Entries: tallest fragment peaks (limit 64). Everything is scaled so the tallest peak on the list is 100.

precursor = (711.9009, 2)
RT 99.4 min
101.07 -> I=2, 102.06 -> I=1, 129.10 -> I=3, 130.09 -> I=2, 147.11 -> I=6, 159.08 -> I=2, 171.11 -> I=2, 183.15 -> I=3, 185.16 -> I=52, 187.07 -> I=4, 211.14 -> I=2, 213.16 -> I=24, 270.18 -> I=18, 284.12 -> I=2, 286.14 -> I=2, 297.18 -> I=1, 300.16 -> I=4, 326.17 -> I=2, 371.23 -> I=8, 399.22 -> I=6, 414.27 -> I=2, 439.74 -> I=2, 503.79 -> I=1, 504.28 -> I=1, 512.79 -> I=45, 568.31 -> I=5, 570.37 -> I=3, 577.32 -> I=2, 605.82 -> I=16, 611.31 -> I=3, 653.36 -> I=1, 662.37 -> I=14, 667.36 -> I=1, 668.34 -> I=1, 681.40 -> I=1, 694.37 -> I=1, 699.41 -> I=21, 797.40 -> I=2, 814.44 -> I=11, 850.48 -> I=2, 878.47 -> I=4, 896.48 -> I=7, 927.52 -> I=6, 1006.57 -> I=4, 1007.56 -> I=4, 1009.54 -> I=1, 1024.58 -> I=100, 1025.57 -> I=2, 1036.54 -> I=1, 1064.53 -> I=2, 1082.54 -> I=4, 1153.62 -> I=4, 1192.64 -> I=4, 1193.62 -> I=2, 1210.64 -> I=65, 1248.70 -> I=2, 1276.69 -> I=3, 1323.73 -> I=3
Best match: VIGEPIDERGPIK (0.99)
Elemental formula: C63H107N17O20
Error: -0.4 ppm
Share of listed intensity explained: 93%
Bond coverage: 10 of 12
Species: Saccharomyces cerevisiae
Stretches of unproven order: G10-I12
Labelled peaks:
101.07 -> I=2 "?", 102.06 -> I=1 "imm E", 129.10 -> I=3 "y1-H2O+", 130.09 -> I=2 "y1-NH3+", 147.11 -> I=6 "y1+", 159.08 -> I=2 "int. GE-CO", 171.11 -> I=2 "int. IG", 183.15 -> I=3 "int. PI-CO", 185.16 -> I=52 "a2+", 187.07 -> I=4 "int. GE", 211.14 -> I=2 "int. PI", 213.16 -> I=24 "b2+", 270.18 -> I=18 "b3+", 284.12 -> I=2 "int. GEP", 286.14 -> I=2 "?", 297.18 -> I=1 "?", 300.16 -> I=4 "int. IGE", 326.17 -> I=2 "int. PID", 371.23 -> I=8 "a4+", 399.22 -> I=6 "b4+", 414.27 -> I=2 "y4+", 439.74 -> I=2 "?", 503.79 -> I=1 "y9-H2O++", 504.28 -> I=1 "y9-NH3++", 512.79 -> I=45 "y9++", 568.31 -> I=5 "y10-H2O++", 570.37 -> I=3 "y5+", 577.32 -> I=2 "y10++", 605.82 -> I=16 "y11++", 611.31 -> I=3 "int. PIDER", 653.36 -> I=1 "y12-H2O++", 662.37 -> I=14 "y12++", 667.36 -> I=1 "?", 668.34 -> I=1 "int. PIDERG", 681.40 -> I=1 "y6-H2O+", 694.37 -> I=1 "?", 699.41 -> I=21 "y6+", 797.40 -> I=2 "?", 814.44 -> I=11 "y7+", 850.48 -> I=2 "?", 878.47 -> I=4 "?", 896.48 -> I=7 "?", 927.52 -> I=6 "y8+", 1006.57 -> I=4 "y9-H2O+", 1007.56 -> I=4 "y9-NH3+", 1009.54 -> I=1 "b9+", 1024.58 -> I=100 "y9+", 1025.57 -> I=2 "?", 1036.54 -> I=1 "?", 1064.53 -> I=2 "?", 1082.54 -> I=4 "?", 1153.62 -> I=4 "y10+", 1192.64 -> I=4 "y11-H2O+", 1193.62 -> I=2 "y11-NH3+", 1210.64 -> I=65 "y11+", 1248.70 -> I=2 "?", 1276.69 -> I=3 "b12+", 1323.73 -> I=3 "y12+"

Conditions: Sample source (organism): Saccharomyces cerevisiae. Mitochondria solubilised in digitonin for blue-native PAGE slices, or in Laemmli buffer for SDS-PAGE sections; in-gel tryptic digestion; nano-LC C18 reversed phase; Orbitrap Exploris 480, positive mode, data-dependent HCD MS/MS, label-free. The sample: material: mitochondria. Peptides were generated by digestion with trypsin. Acquired on Orbitrap Exploris 480.